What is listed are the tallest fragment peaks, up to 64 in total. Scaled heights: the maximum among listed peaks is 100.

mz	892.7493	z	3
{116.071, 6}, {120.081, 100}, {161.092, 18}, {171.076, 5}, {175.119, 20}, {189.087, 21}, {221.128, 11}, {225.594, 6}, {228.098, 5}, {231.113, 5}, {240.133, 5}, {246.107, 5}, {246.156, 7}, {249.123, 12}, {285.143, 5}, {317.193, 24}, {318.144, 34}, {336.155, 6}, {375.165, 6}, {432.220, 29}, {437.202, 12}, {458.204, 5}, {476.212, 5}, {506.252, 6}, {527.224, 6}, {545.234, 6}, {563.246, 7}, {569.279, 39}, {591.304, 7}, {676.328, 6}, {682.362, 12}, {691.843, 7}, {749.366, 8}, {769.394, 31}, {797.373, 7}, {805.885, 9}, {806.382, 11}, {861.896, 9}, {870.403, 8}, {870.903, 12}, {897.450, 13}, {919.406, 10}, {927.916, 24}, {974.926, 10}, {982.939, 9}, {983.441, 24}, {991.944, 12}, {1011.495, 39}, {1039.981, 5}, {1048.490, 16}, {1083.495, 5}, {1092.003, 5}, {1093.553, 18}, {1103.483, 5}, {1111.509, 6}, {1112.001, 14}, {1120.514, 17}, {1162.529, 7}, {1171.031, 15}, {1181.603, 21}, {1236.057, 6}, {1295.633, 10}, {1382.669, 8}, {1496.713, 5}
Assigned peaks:
immonium F: 120.081
y9: 1011.495
y5: 569.279
b3-H2O: 318.144
y7: 769.394
y4: 432.220
y3: 317.193
y18-NH3++: 983.441
y17++: 927.916
b2: 189.087
y11: 1181.603
y1: 175.119
a2: 161.092
y21++: 1120.514
y19++: 1048.490
y22++: 1171.031
y21-NH3++: 1112.001
y8: 897.450
b4: 437.202
y6: 682.362
FT internal: 249.123
y18++: 991.944
y16++ isotope: 870.903
FT-CO internal: 221.128
y15++ isotope: 806.382
b9-H2O: 919.406
y12: 1295.633
y15++: 805.885
y18-H2O++: 982.939
y16-NH3++: 861.896
y13: 1382.669
y16++: 870.403
y2: 246.156
y22-NH3++: 1162.529
b6-H2O: 563.246
y15-NH3++: 797.373
y11++: 591.304
y13++: 691.843
y21-H2O++: 1111.509
y23-NH3++: 1236.057
b7-H2O: 676.328
b3: 336.155
y9++: 506.252
y14: 1496.713
TGS internal: 246.107
y20++: 1092.003
b2-H2O: 171.076
b5-H2O: 476.212
y5++: 285.143
y19-NH3++: 1039.981
y20-NH3++: 1083.495
TGS-H2O internal: 228.098
FT-H2O internal: 231.113
Peptide call: TSFTGSLQDENNSNGLNQSLHDAAR
Match probability: 99%
Alternatives: none close
Formula: C108H170N36O44
Calculated monoisotopic mass: 2675.2172 Da
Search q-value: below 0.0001
Residues the ladder does not order: T1-S2, G15-L16

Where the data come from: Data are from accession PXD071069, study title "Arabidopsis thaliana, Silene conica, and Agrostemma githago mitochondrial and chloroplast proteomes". The sample: organism: Arabidopsis thaliana; strain: Col-0; material: purified chloroplasts from rosette leaves; time: about 9 weeks after sowing; medium: potting mix, short day (10 h light); extract: PreOmics iST lysis, S-trap tryptic digest. Proteins were digested with trypsin. The instrument was Q Exactive HF, and the fragmentation method was HCD.